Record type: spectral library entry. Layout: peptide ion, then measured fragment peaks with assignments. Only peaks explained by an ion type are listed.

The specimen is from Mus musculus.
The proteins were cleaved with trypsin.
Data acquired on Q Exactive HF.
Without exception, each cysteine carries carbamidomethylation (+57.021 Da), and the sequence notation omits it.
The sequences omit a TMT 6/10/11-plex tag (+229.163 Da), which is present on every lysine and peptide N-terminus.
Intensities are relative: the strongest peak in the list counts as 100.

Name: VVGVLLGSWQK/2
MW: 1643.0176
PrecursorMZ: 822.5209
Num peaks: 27
101.072 2 imm Q
159.092 5 imm W
230.171 100 tag ion
256.166 3 int. VGV
270.182 2 int. GVL
301.244 28 a1
329.239 38 b1
376.276 26 y1
400.313 4 a2
428.308 13 b2
485.329 30 b3
487.307 3 y2-NH3
504.335 12 y2
556.403 13 a4
584.398 31 b4
669.487 2 a5
690.415 9 y3
697.482 22 b5
777.448 6 y4
810.567 8 b6
834.469 16 y5
867.589 5 b7
947.554 10 y6
954.621 4 b8
1060.638 7 y7
1216.727 5 y9
1315.794 4 y10
Assignment confidence: 99%

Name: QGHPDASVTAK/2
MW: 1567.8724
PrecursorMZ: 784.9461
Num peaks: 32
110.072 12 imm H
167.093 5 int. GH-CO
195.088 9 int. GH
213.088 5 int. PD
230.171 100 tag ion
235.119 3 int. HP
284.124 9 int. PDA
330.234 21 a1
358.229 45 b1
371.156 6 int. PDAS
376.276 35 y1
387.256 5 a2
415.251 50 b2
447.313 26 y2
524.315 76 a3
548.362 35 y3
552.310 61 b3
647.430 11 y4
734.463 13 y5
764.390 28 b5
776.436 3 precursor-NH3++
805.499 32 y6
835.429 6 b6
904.446 5 b7-H2O
920.526 8 y7
922.457 6 b7
993.532 3 a8
999.569 5 y8-H2O
1017.580 65 y8
1021.531 4 b8
1104.564 4 b9-H2O
1211.655 8 y10
Assignment confidence: 99%

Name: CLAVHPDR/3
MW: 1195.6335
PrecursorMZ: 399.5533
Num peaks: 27
110.072 100 imm H
112.087 4 imm R-NH3
158.093 6 y1-NH3
175.119 47 y1
185.092 2 int. PD-CO
194.103 2 y3++
213.088 4 int. PD
230.171 16 tag ion
235.120 3 int. HP
237.135 2 int. VH
262.633 3 y4++
273.120 7 y2-NH3
290.146 5 y2
308.172 1 int. AVH
362.206 9 a1
370.173 7 y3-NH3
387.199 38 y3
390.201 45 b1
475.291 11 a2
503.286 38 b2
524.259 5 y4
546.328 8 a3
574.323 48 b3
623.327 2 y5
645.396 4 a4
673.391 6 b4
694.365 2 y6
Assignment confidence: 99%

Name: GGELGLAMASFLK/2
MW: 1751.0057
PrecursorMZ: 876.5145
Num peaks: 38
104.053 4 imm M
120.081 16 imm F
171.113 2 int. LG
203.085 3 int. AM
230.171 100 tag ion
242.150 3 int. GLA
259.198 5 a1
287.192 10 b1
316.218 5 a2
344.214 11 b2
376.276 52 y1
445.262 30 a3
473.257 54 b3
489.361 18 y2
558.346 10 a4
586.341 20 b4
615.367 2 a5
636.431 10 y3
643.363 52 b5
723.463 15 y4
728.452 17 a6
756.447 40 b6
794.499 12 y5
799.490 5 a7
827.484 41 b7
925.538 7 y6
930.529 3 a8
958.526 19 b8
996.579 8 y7
1029.563 13 b9
1088.594 3 a10
1098.583 5 b10-H2O
1116.593 8 b10
1166.675 3 y9
1235.665 3 a11
1245.651 2 b11-H2O
1246.653 3 b11-H2O M+1
1263.657 2 b11
Assignment confidence: 99%